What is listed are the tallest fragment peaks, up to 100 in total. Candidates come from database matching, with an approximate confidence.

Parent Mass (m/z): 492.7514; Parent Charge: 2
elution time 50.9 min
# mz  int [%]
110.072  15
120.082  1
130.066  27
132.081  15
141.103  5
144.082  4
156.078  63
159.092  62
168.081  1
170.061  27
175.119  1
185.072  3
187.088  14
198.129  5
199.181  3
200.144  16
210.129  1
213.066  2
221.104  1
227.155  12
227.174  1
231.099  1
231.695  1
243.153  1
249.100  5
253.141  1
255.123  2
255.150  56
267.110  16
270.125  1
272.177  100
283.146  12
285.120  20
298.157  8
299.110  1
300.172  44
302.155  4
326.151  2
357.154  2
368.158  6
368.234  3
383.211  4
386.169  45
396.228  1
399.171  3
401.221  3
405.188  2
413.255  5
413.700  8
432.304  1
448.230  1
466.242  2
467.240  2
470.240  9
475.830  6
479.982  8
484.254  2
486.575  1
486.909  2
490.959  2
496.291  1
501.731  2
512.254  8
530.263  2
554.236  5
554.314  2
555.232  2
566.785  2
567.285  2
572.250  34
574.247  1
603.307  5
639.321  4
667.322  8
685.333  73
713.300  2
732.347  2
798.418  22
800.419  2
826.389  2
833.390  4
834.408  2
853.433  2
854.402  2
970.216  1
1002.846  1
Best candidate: WLLWTEH (0.99)
Modified residues: none; Formula: C49H65N11O11; Intensity explained: 61%; Backbone bonds with an ion: 6 of 6; Protein match: SAM pointed domain-containing Ets transcription factor (SPDEF, O95238); Residues: 158-164; Taxon: Homo sapiens; Observed mass: 983.488 Da
Identified fragments:
- y1, 156.078
- y2, 285.120
- y3, 386.169
- y4, 572.250
- y5, 685.333
- y6, 798.418
- b2, 300.172
- b3, 413.255
- y2-18, 267.110
- y3-18, 368.158
- y4-18, 554.236
- y5-18, 667.322
- a2, 272.177
- int. LL-28, 199.181
- int. LL, 227.174
- int. TE, 231.099
- int. LWT-18, 383.211
- int. LWT, 401.221
- int. LWTE, 530.263
- immonium H, 110.072
- immonium W, 159.092

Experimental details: The biological source of the sample is Homo sapiens. Acquired with HCD fragmentation.